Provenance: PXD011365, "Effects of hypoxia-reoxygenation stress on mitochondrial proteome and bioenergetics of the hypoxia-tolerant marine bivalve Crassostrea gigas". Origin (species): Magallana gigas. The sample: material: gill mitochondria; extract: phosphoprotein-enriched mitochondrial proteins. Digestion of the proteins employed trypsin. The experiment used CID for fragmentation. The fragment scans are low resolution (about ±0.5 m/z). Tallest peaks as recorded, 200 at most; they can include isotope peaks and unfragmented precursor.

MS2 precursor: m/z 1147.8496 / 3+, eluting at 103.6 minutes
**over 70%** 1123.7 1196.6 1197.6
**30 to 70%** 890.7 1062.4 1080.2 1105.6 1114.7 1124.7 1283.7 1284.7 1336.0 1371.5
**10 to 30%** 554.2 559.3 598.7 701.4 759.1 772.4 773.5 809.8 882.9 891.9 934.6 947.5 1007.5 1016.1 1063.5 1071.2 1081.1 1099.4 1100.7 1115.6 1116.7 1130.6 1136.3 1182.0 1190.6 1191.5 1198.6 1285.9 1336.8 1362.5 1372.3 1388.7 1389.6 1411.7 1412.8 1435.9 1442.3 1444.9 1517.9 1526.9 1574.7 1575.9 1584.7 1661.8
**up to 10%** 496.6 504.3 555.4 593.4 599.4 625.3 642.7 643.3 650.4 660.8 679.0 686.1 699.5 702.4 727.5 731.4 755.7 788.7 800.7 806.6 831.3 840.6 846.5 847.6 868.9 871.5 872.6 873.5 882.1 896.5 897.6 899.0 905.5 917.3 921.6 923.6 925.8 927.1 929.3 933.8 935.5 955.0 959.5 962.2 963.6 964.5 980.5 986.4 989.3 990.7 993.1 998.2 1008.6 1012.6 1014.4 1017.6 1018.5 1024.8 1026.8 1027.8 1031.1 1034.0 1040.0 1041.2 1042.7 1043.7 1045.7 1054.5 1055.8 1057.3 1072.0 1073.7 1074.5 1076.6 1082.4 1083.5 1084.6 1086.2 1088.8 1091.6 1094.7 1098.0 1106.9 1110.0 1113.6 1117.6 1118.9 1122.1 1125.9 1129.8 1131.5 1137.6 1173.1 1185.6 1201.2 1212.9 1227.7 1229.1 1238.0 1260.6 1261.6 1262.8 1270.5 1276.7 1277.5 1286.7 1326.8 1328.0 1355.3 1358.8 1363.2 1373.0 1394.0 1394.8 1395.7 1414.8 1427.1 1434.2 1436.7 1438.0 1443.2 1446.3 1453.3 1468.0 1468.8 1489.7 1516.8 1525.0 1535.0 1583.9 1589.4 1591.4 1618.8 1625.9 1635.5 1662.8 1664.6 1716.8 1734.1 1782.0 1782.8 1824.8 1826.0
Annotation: 554.2 y4 | 701.4 y5 +F | 772.4 y6 +A | 871.5 y7 +V | 1099.4 y10 +GGN | 1196.6 y11 +P | 1283.7 y12 +S | 1411.7 y13 +Q | 1574.7 y14 +Y | 1661.8 y15 +S | 1824.8 y16 +Y | 1091.6 y20++ | 1190.6 y22++ +PT | 1276.7 y24++ +GD | 1442.3 y27++ +PAY | 559.3 b4 | 947.5 b8 | 1062.4 b9 +D | 1260.6 b11 +PT | 1388.7 b13 +GA | 1516.8 b14 +Q | 759.1 b14++ | 890.7 b16++ +TY | 934.6 b17++ +S | 1016.1 b18++ +Y | 1080.2 b19++ +Q | 1123.7 b20++ +S | 1336.0 b25++ | 1444.9 b27++ +AF | 1583.9 b29++ +YD | 873.5 b7-NH3 | 1071.2 b19-H2O++ | 1114.7 b20-H2O++ | 1326.8 b25-H2O++ | 1371.5 b26++ or b13-NH3 | 555.4 y4 isotope | 702.4 y5 isotope | 1063.5 b9 isotope | 1197.6 y11 isotope | 1261.6 b11 isotope | 1284.7 y12 isotope | 1389.6 b13 isotope | 1412.8 y13 isotope | 1662.8 y15 isotope | 1826.0 y16 isotope
Shortlist:
1. SEWRPAYGDPTGAQTYSYQSPGGNVAFYDTR (very strong)
PTMs: none
Theoretical neutral mass: 3440.5334 Da
Mass error: -1.9 ppm
Backbone bonds with an ion: 19 of 30
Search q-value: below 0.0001
Observed mass: 3440.527 Da
Residues whose order the peaks leave open: S1-R4, P5-Y7, P10-T11, G12-A13, G22-N24, Y28-D29, T30-R31